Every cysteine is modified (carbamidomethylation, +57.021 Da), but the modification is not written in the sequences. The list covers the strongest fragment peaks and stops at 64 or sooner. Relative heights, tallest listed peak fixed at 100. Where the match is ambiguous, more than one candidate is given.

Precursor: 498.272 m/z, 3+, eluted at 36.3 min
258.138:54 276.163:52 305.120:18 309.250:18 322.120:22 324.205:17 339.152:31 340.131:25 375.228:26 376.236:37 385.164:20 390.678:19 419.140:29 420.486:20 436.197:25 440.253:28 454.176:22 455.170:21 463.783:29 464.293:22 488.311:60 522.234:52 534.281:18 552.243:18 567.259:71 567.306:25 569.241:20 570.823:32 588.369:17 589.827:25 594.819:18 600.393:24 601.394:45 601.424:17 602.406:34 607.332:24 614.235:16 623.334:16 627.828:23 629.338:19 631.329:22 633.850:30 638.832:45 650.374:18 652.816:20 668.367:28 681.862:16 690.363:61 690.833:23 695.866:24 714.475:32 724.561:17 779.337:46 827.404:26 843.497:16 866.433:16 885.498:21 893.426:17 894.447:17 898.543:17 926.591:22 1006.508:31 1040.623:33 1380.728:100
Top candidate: IDSHNPDILLVEK (99%)
Calculated mass: 1491.7933 Da | Explained intensity: 23%
Marked peaks: b(5) = 567.259; y(12) 2+ = 690.363; y(4) = 488.311; b(7) = 779.337; y(5) = 601.394; y(6) = 714.475; y(8) 2+ = 463.783; y(3) = 375.228; internal SHNP = 436.197; y(12)-NH3 2+ = 681.862

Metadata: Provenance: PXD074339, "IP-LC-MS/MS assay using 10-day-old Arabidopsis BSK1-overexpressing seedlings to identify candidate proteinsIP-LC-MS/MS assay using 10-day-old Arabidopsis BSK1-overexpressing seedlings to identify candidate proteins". The sample derives from Arabidopsis thaliana. The sample: material: seedlings; time: 10 days; extract: anti-GFP immunoprecipitation. The peptides result from digestion with trypsin. Which instrument and fragmentation? timsTOF Pro and CID.